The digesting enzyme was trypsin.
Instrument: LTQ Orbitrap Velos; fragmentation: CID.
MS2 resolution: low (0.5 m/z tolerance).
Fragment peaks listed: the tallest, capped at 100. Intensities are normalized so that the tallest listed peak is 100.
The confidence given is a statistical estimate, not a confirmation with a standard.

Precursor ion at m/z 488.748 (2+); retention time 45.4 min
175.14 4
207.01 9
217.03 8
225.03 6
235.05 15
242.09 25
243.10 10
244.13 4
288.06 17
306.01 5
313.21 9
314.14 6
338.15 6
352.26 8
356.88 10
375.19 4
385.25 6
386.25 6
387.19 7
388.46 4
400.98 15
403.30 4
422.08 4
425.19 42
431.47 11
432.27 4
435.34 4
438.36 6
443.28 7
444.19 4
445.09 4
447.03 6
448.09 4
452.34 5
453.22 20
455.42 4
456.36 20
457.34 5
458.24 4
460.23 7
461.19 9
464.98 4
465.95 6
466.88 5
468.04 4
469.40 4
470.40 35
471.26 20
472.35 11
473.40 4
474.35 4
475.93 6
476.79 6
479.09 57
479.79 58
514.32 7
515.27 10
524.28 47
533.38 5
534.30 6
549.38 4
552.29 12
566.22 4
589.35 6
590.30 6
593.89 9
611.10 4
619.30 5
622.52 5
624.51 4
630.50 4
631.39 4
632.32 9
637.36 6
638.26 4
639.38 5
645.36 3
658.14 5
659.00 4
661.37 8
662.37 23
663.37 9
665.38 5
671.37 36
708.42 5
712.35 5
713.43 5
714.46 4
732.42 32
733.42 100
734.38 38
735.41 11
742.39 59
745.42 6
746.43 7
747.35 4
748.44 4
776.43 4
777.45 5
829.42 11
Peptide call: FSAFVSYR - 99%
Molecular formula: C47H65N11O12
Monoisotopic mass: 975.4814 Da
Precursor neutral mass: 975.481 Da
Matched peaks:
y1+ 175.14
a2+ 207.01
b2-H2O+ 217.03
b2+ 235.05
b3-H2O+ 288.06
y2+ 338.15
y3+ 425.19
b4+ 453.22
precursor-H2O++ 479.79
y4+ 524.28
b5-H2O+ 534.30
b5+ 552.29
b6+ 639.38
y5+ 671.37
y6+ 742.39
y7+ 829.42